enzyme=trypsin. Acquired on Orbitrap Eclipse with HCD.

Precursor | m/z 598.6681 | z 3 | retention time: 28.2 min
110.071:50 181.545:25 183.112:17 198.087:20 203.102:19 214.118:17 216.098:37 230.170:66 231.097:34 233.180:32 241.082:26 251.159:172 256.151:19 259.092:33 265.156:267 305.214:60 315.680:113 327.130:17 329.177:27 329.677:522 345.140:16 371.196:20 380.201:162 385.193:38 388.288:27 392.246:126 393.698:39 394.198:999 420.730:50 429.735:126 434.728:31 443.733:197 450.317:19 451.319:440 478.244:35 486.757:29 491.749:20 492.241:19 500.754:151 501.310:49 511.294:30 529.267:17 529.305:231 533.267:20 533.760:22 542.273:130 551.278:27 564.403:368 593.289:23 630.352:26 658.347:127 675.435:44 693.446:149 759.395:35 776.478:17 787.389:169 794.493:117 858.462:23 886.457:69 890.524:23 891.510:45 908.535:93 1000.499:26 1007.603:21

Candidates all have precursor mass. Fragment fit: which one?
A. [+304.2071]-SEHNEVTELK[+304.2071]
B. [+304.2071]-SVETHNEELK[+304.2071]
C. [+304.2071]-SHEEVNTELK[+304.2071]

Option: C; peptide: [+304.2071]-SHEEVNTELK[+304.2071]. The counts of b and y ions that match are 10 for A, 8 for B and 18 for C.

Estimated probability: 0.99
Ion assignments:
imm. H	110.071
int(NT-H2O)	198.087
int(TE-CO)	203.102
int(VN)	214.118
int(NT)	216.098
int(TE)	231.097
int(EE-H2O)	241.082
b2-H2O++	256.151
int(EE)	259.092
b2++	265.156
whole tag	305.214
int(NTE-H2O)	327.130
b3++	329.677
int(NTE)	345.140
b4-H2O++	385.193
b1	392.246
b4++	394.198
b5-H2O++	434.728
b5++	443.733
y1	451.319
b6-H2O++	491.749
b6-NH3++	492.241
b6++	500.754
a2	501.310
b2-H2O	511.294
b2	529.305
b7-H2O++	542.273
b7++	551.278
y2	564.403
a3	630.352
b3	658.347
y3-H2O	675.435
y3	693.446
a4	759.395
y4-H2O	776.478
b4	787.389
y4	794.493
a5	858.462
b5	886.457
y5-H2O	890.524
y5-NH3	891.510
y5	908.535
b6	1000.499
y6	1007.603